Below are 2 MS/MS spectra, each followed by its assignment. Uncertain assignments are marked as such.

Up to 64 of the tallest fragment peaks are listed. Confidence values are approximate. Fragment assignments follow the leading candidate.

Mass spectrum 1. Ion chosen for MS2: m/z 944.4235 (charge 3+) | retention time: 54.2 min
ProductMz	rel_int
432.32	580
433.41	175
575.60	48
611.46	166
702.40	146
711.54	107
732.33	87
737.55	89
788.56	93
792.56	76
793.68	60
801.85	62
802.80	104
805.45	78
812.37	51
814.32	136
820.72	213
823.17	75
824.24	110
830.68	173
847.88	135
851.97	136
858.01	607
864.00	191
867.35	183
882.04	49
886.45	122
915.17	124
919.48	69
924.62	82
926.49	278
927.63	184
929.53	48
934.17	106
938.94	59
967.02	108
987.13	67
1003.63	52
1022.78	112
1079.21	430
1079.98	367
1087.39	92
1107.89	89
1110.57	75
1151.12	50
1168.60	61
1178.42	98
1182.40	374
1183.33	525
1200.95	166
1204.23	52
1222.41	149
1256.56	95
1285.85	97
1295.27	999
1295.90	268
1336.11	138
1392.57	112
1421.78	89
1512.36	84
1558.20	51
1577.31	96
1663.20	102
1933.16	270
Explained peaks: 432.32 [y(4)+], 433.41 [y(4)+ M+1], 711.54 [y(13)-H2O++], 732.33 [b(15)++ or b(7)-NH3+], 820.72 [y(15)++], 1107.89 [b(21)++], 1168.60 [y(10)+], 1182.40 [y(23)++], 1200.95 [b(23)++], 1295.27 [y(25)++], 1392.57 [b(14)+]
Putative peptide: [+42.0106]-AEPQPPSGGLTDEAALSC[+71.0371]C[+71.0371]SDADPSTK, 60%; none of these, 40%

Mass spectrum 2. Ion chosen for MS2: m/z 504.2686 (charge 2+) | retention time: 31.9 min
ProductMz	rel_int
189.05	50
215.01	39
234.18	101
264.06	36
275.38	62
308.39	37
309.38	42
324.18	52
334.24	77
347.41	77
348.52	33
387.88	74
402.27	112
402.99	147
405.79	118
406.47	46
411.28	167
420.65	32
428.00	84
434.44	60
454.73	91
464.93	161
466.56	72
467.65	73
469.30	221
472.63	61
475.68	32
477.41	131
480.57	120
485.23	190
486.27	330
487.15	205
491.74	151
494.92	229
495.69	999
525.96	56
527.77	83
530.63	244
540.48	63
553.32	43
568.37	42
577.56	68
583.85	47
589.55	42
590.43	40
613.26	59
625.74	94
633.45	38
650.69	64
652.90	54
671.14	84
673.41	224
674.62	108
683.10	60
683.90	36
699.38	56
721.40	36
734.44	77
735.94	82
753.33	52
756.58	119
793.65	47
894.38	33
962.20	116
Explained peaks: nothing assigned
Putative peptide: no reliable match

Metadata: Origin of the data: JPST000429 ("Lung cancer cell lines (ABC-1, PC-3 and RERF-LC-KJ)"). The sample was obtained from Homo sapiens. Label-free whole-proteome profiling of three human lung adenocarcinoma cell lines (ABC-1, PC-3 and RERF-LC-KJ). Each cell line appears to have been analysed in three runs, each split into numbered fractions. Peptides were generated by digestion with trypsin. The instrument in this experiment was LTQ Orbitrap; ions were fragmented by CID. Expect fragment mass errors of up to 0.5 m/z.